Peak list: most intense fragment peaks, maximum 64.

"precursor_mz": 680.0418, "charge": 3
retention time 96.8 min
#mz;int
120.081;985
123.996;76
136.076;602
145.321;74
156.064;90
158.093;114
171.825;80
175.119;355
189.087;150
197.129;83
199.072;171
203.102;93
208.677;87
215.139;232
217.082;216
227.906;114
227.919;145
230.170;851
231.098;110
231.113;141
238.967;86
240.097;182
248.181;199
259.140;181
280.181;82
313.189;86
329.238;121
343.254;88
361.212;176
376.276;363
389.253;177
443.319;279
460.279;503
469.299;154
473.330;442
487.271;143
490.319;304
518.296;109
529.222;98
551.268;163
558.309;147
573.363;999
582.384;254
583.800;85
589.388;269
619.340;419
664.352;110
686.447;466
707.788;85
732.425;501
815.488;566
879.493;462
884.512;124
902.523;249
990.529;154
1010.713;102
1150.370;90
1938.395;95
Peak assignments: 573.363 is b3 | 120.081 is imm F | 230.170 is intact tag | 815.488 is b5 | 460.279 is b2 | 732.425 is y6 | 686.447 is b4 | 879.493 is y7 | 619.340 is y5 | 175.119 is y1 | 902.523 is b6 | 215.139 is LT internal | 217.082 is ES internal | 259.140 is y2-NH3 | 389.253 is y3 | 361.212 is b1 | 199.072 is ES-H2O internal | 990.529 is y8-NH3 | 189.087 is ES-CO internal | 884.512 is b6-H2O | 158.093 is y1-NH3 | 231.098 is TE internal | 518.296 is y4 | 203.102 is TE-CO internal | 197.129 is LT-H2O internal
Leading candidate: (+229.16)-MVLLESEQFLTELTR, probability 99%
Modifications: a TMT 6/10/11-plex tag on the N-terminus
Backbone bonds with an ion: 12 of 14
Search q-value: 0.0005
Protein: Signal recognition particle 14 kDa protein (SRP14, P37108)
Residues: 1-15
Organism: Homo sapiens

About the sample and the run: The sample comes from Homo sapiens. The study asks how N-glycosylation and ER quality control factors limit plasma membrane trafficking of PMP22 and its Charcot-Marie-Tooth disease variants. Myc-tagged wild type, glycosylation-deficient N41Q and unstable L16P PMP22 were expressed in HEK293 cells and co-immunoprecipitated with anti-myc beads; interacting proteins were quantified by TMT 6-plex against mock (untagged) controls. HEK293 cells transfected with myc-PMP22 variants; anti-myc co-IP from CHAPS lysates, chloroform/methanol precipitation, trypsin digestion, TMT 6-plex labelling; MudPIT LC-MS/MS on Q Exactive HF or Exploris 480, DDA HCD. The sample: strain: HEK293; material: cell lysate; treatment: anti-myc co-immunoprecipitation (PMP22 bait); extract: anti-myc immunoprecipitate; method: TMT 6-plex, MudPIT LC-MS/MS. Enzyme used for proteolysis: trypsin. Precursors were fragmented using HCD.